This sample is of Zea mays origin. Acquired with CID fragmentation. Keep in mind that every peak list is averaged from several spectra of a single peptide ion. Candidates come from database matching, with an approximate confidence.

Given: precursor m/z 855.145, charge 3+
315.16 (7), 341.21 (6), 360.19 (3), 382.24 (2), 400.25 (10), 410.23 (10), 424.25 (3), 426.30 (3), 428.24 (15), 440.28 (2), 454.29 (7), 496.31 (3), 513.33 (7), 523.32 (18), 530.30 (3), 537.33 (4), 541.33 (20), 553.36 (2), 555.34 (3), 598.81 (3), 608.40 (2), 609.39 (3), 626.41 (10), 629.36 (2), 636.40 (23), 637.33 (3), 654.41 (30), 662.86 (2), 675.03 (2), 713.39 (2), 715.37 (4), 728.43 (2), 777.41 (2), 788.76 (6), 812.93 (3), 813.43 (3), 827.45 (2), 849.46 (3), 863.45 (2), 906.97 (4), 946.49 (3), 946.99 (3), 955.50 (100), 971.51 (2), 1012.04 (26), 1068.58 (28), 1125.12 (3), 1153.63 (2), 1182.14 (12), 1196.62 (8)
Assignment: TVGGILLPSTAQTKPQGGEVVAVGAGR
Probability correct: 99%
Formula: C111H191N33O36
Theoretical neutral mass: 2562.4129 Da
Intensity explained: 88%
Bonds covered: 18 of 26
Peak annotations: b4+ at 315.16, internal GGIL at 341.21, y4+ at 360.19, a5+ at 400.25, b5-H2O+ at 410.23, b5+ at 428.24, a6+ at 513.33, b6-H2O+ at 523.32, y6+ at 530.30, b6+ at 541.33, y13++ at 598.81, a7+ at 626.41, y7+ at 629.36, b7-H2O+ at 636.40, b7+ at 654.41, y14++ at 662.86, y15++ at 713.39, y8+ at 728.43, y16++ at 777.41, y17++ at 812.93, y17++ 13C at 813.43, p-NH3+++ at 849.46, y18++ at 863.45, y19++ at 906.97, y20-H2O++ at 946.49, y20-NH3++ at 946.99, y20++ at 955.50, y11+ at 971.51, y21++ at 1012.04, y22++ at 1068.58, y23++ at 1125.12, y24++ at 1153.63, y25++ at 1182.14, y13+ at 1196.62